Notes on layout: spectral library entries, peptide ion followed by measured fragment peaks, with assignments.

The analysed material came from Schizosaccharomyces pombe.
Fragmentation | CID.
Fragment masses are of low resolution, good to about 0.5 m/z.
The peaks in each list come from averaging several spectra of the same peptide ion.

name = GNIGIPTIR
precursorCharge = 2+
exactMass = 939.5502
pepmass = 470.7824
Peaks
172.10   48 <b2>
175.10   35 <y1>
272.10   35
285.00   63 <b3>
304.20   51
342.30   34 <b4>
345.30   40
355.20   53
371.30   31
377.80   32
385.30   44
388.80   59
397.50   37
422.10   32
425.10   35
427.10   41
433.60   43
434.60   40
435.30   65
438.20   246 <b5-NH3>
439.30   34 <b5-NH3 M+1>
443.40   53
445.50   35
446.40   38
447.50   47
448.90   82
450.00   84
452.20   158
453.30   190
455.20   572 <b5>
456.20   76 <b5 M+1>
457.20   41
458.20   164
458.70   159
461.40   576 <precursor-H2O 2+>
461.90   293
462.90   52
464.70   139
486.30   1000 <y4>
487.40   52 <y4 M+1>
524.20   39
537.70   34
538.80   38
545.30   54
563.30   36
565.70   34
566.40   34
568.40   48
574.30   36
575.10   67
576.00   42
581.30   37
583.00   46
592.10   35
598.60   135
599.50   118
603.80   50
621.30   77
622.70   36
632.10   55
648.60   36
656.40   417 <y6>
657.40   37 <y6 M+1>
769.60   68 <y7>
Estimated confidence: confident, 99%

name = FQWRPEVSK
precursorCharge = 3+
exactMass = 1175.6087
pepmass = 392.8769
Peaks
120.10   51
165.10   27
259.30   49
276.10   108 <b2>
277.30   13
280.30   13
309.70   22 <b4 2+>
333.20   14
338.00   11
358.40   34
359.50   11
442.50   21
451.40   1000 <y7 2+>
452.30   41
453.40   12
506.90   206 <b8-H2O 2+ or y8-NH3 2+>
507.70   10
515.40   125 <y8 2+>
516.40   16
559.30   25 <y5>
569.30   10
572.60   29
573.30   10
Estimated confidence: confident, 99%

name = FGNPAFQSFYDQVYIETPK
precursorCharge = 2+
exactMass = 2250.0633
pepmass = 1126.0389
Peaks
345.30   100 <y3>
444.30   101
456.50   89
470.30   106 <b5-NH3>
474.40   96 <y4>
587.40   192 <y5>
617.30   149 <b6-NH3>
634.50   131 <b6>
745.40   210 <b7-NH3 or y12 2+>
746.40   81
750.50   390 <y6>
751.40   81 <y6 M+1>
762.40   126 <b7>
832.30   95 <b8-NH3>
849.40   209 <b8 or y7>
850.40   111
958.30   283
959.00   98
960.50   72 <y8-NH3>
961.40   72
967.20   1000 <y16 2+>
967.70   463
977.60   255 <y8>
978.50   143
979.40   89
980.40   76
996.40   121 <b9>
997.10   73
1044.80   75
1053.00   82
1090.70   121
1092.40   411 <y9>
1093.50   164 <y9 M+1>
1105.20   94
1108.40   238
1109.00   146
1159.20   104
1255.60   598 <y10>
1256.70   221 <y10 M+1>
1274.40   146 <b11>
1402.60   457 <y11 or b12>
1403.60   252
1471.60   74 <y12-H2O>
1484.80   105
1489.70   897 <y12>
1490.70   487 <y12 M+1>
1501.80   195 <b13>
1502.60   109
1599.60   87
1600.80   252 <y13-NH3>
1601.80   156 <y13-NH3 M+1>
1617.70   256 <y13>
1618.80   174 <y13 M+1>
1647.60   86 <b14-NH3>
1664.80   137 <b14>
1665.70   119 <b14 M+1>
1760.70   108 <b15-NH3>
1762.00   87
1764.80   250 <y14>
1765.70   164 <y14 M+1>
1777.70   181 <b15>
1778.80   121 <b15 M+1>
1906.80   165 <b16>
1907.70   111 <b16 M+1>
Estimated confidence: confident, 99%

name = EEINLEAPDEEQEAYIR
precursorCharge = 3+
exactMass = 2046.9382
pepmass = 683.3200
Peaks
288.20   51 <y2>
413.40   22
442.20   23
451.30   123 <y3>
522.40   60 <y4>
542.40   30
568.50   26
569.50   23
576.90   30 <y9 2+>
581.20   68
597.50   23
599.20   45 <b5>
616.60   73
617.50   24
621.60   38
625.40   1000 <y10 2+>
626.30   34
628.10   32
629.40   24
630.50   70
640.70   38
644.00   30
648.10   75
650.70   104
652.50   106
654.90   57
656.80   70
661.00   828 <y11 2+>
661.70   62
663.30   58
665.50   379
666.40   58
668.90   31
670.40   71
671.30   85
672.10   27
672.80   68
674.70   110
710.30   92 <b6-H2O>
711.30   61
725.50   149 <y12 2+>
728.20   289 <b6>
729.40   73
749.20   33
763.70   45
779.50   33 <y6>
781.50   109
782.50   105
799.50   440 <b7 or b14 2+>
800.30   92
839.10   36 <y14 2+>
866.50   26
871.50   37
881.20   121 <b15 2+>
907.90   22
928.50   22
937.40   90 <b16 2+>
938.10   56
941.70   33
950.60   173
951.10   39
964.70   24
1033.70   25
1250.80   28
Estimated confidence: confident, 99%